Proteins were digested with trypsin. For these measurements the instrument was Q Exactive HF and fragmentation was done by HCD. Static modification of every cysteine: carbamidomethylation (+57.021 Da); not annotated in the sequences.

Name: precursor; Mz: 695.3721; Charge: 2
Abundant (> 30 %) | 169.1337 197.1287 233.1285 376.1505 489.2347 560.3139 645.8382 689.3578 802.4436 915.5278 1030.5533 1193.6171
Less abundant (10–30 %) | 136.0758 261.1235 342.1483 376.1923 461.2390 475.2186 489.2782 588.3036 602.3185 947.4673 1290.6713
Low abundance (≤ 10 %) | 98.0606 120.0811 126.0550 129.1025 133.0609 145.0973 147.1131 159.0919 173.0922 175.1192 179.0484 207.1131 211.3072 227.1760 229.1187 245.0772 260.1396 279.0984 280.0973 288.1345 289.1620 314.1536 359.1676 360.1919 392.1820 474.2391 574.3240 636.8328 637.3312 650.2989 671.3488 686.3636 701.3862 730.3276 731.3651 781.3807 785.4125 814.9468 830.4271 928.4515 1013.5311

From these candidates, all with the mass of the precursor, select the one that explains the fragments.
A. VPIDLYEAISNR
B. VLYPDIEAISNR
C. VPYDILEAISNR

C. How many b and y ions match? 12 for A, 12 for B and 18 for C.

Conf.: 99%
Fragment matches:
136.08 → imm. Y
169.13 → a2
175.12 → y1
197.13 → b2
227.18 → internal IL
229.12 → internal DI
233.13 → internal PY-28
261.12 → internal PY
279.10 → internal YD
289.16 → y2
359.17 → y3-17
360.19 → b3
376.15 → internal PYD
376.19 → y3
392.18 → internal YDI
475.22 → b4
489.23 → internal PYDI
489.28 → y4
560.31 → y5
588.30 → b5
602.32 → internal PYDIL
636.83 → y11-18^2+
637.33 → y11-17^2+
645.84 → y11^2+
671.35 → y6-18
686.36 → prec-18^2+
689.36 → y6
701.39 → b6
731.37 → internal PYDILE
785.41 → y7-17
802.44 → y7
830.43 → b7
915.53 → y8
1013.53 → y9-17
1030.55 → y9
1193.62 → y10
1290.67 → y11